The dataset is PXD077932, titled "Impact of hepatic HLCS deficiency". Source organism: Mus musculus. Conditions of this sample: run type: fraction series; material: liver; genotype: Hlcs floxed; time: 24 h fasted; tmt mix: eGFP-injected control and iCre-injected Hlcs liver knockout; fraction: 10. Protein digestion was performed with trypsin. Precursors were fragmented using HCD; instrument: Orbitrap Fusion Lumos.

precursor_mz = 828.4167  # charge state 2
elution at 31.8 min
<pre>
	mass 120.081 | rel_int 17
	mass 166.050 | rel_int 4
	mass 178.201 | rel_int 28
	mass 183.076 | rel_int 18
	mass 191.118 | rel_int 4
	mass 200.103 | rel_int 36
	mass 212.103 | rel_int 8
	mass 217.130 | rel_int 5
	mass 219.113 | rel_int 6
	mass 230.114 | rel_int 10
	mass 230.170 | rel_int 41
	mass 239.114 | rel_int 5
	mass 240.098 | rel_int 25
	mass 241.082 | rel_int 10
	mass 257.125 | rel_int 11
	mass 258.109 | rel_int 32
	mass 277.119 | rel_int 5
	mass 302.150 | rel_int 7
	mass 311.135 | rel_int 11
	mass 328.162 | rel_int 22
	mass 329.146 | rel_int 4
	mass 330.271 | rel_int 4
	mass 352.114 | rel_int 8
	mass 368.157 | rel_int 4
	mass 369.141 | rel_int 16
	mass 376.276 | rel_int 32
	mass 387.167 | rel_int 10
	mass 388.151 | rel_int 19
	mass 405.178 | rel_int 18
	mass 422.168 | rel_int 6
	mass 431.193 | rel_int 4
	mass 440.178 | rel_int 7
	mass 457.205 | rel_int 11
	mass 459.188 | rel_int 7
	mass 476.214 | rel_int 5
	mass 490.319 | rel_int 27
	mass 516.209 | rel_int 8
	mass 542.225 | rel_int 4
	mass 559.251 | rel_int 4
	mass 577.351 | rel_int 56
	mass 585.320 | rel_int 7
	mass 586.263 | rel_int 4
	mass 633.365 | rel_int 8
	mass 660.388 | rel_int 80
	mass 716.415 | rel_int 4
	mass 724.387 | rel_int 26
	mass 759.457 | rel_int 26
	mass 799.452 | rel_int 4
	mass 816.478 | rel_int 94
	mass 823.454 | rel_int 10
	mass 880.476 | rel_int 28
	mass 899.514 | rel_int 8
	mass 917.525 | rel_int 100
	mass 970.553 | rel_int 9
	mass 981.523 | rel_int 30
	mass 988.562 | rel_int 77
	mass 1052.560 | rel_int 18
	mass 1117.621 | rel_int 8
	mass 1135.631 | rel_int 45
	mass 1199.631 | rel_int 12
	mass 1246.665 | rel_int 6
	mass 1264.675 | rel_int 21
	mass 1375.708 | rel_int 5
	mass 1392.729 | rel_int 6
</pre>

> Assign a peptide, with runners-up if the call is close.
AQQEFATGVM(ox)SNK(tmt) [99%]

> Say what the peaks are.
917.525 y7-CH4SO, 816.478 y6-CH4SO, 660.388 y4-CH4SO, 988.562 y8-CH4SO, 577.351 y3, 1135.631 y9-CH4SO, 230.170 intact tag, 200.103 b2, 376.276 y1, 981.523 y7, 880.476 y6, 490.319 y2, 724.387 y4, 759.457 y5-CH4SO, 328.162 b3, 1264.675 y10-CH4SO, 1052.560 y8, 405.178 internal QEF, 183.076 b2-NH3, 120.081 Imm-F, 1199.631 y9, 457.205 b4, 311.135 b3-NH3, 230.114 internal ATG, 387.167 internal QEF-H2O, 823.454 y5, 212.103 internal ATG-H2O, 440.178 b4-NH3, 1392.729 y11-CH4SO, 476.214 internal QEFA, 586.263 b5-H2O

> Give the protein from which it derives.
Secretory carrier-associated membrane protein 1 (Scamp1, Q8K021), residues 299 to 311.

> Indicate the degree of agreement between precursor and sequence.
Calculated m/z 828.4167 implies an error of +0.1 ppm.